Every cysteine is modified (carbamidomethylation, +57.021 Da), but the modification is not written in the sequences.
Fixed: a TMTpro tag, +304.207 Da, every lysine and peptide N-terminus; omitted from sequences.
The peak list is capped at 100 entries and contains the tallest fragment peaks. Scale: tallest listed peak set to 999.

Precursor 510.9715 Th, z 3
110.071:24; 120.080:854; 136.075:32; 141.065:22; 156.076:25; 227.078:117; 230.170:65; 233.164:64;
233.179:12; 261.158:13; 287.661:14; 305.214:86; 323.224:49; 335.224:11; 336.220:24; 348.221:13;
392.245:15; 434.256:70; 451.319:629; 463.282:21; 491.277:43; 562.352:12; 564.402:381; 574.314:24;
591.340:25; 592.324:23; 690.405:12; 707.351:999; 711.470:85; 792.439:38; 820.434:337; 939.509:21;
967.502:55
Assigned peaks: y1 at 451.319 | y2 at 564.402 | y3 at 711.470 | b1 at 434.256 | b2 at 491.277 | b3 at 592.324 | b4 at 707.351 | b5 at 820.434 | b6 at 967.502 | b3-H2O at 574.314 | a2 at 463.282 | a5 at 792.439 | a6 at 939.509 | internal-LF-CO at 233.164 | internal-LF at 261.158 | Imm-F at 120.080 | tag ion at 305.214
Ranked matches: {"EGTDLFLK": "99%"}
Mods: only the fixed ones; Formula: C58[13C]14H117N11[15N]4O20; Theoretical neutral mass: 1529.8950 Da; Precursor mass error: -1.5 ppm; Precursor neutral mass: 1529.893 Da

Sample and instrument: Proteins were cut into peptides with trypsin. Data acquired on Orbitrap Exploris 480. Where isotope peaks gave a fragment's charge, it was converted to its singly charged m/z.